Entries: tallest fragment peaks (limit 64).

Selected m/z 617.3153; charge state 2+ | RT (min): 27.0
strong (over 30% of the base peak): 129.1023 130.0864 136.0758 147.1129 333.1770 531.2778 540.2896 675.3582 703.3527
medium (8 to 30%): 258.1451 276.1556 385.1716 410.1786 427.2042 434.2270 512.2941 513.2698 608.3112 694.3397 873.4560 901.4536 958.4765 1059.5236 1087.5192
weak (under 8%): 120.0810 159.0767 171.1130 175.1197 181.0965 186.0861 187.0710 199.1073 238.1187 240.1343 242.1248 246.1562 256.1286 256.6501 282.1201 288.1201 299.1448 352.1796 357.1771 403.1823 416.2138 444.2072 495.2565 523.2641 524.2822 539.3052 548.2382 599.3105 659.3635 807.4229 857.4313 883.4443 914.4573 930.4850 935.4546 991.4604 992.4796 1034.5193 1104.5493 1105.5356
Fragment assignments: y1 +K (147.11); y2 +E (276.16); y3 +G (333.18); y4 +T (434.23); y5 +P (531.28); y6 +Y (694.34); y7 +I (807.42); b2 +[Formyl]-GR (242.12); b3 +G (299.14); b4 +Q (427.20); b5 +I (540.29); b6 +Y (703.35); b6^2 (352.18); b8 +PT (901.45); b9 +G (958.48); b10 +E (1087.52); y1-H2O (129.10); y1-NH3 (130.09); y2-H2O (258.15); y4-H2O (416.21); y5-H2O (513.27); b3-NH3 (282.12); b4-NH3 (410.18); b5-NH3 (523.26); b8-H2O (883.44); a5 (512.29); a6 (675.36); a8 (873.46); a9 (930.49); a10 (1059.52); prec-H2O^2 (608.31); internal TG (159.08); internal PT-CO (171.11); internal PT-H2O (181.10); internal GQ (186.09); internal GE (187.07); internal PT (199.11); internal PTG-H2O (238.12); internal PTG (256.13); internal TGE (288.12); internal PTGE (385.17); immonium Y (136.08)
Top candidate: [Formyl]-GRGQIYPTGEK (85%); or anything else (15%)
PTMs: formylation on the N-terminus
Formula: C53H84N16O18
Monoisotopic mass: 1232.6150 Da
Mass error: +0.9 ppm
Intensity explained: 89%
Bonds covered: 9 of 10
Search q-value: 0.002
Order not fixed by the main ion series: G1-R2

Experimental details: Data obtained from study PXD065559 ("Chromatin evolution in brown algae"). Experimental condition: organism: Undaria pinnatifida; medium: Provasoli enriched seawater; extract: acid-extracted histones, in-gel trypsin digest; method: Orbitrap Astral, data-dependent acquisition. Proteins were proteolysed with trypsin. Dissociation method: HCD.